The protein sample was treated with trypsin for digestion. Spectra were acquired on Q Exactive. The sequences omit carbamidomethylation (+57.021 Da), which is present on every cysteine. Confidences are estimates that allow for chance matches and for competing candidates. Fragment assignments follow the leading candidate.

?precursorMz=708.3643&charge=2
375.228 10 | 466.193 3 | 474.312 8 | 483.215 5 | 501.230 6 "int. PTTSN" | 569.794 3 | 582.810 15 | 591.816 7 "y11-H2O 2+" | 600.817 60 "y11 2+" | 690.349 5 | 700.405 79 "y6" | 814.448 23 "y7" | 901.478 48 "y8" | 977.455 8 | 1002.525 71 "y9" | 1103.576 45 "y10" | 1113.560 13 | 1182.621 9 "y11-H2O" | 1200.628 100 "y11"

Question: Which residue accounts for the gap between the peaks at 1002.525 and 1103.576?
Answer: With a residue mass of 101.048, threonine (T) matches the gap of 101.051.

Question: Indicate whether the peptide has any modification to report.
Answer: None to report.

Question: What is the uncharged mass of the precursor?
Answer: The m/z less the proton mass (1.00728), all multiplied by 2, is 1414.714 Da.

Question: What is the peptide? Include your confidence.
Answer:
1) TNPTTSNPEVSIR (confidence 0.99)

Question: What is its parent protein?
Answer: ATP synthase subunit beta, chloroplastic (atpB, P19366), residues 3 to 15.

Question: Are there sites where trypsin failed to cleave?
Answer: There are none.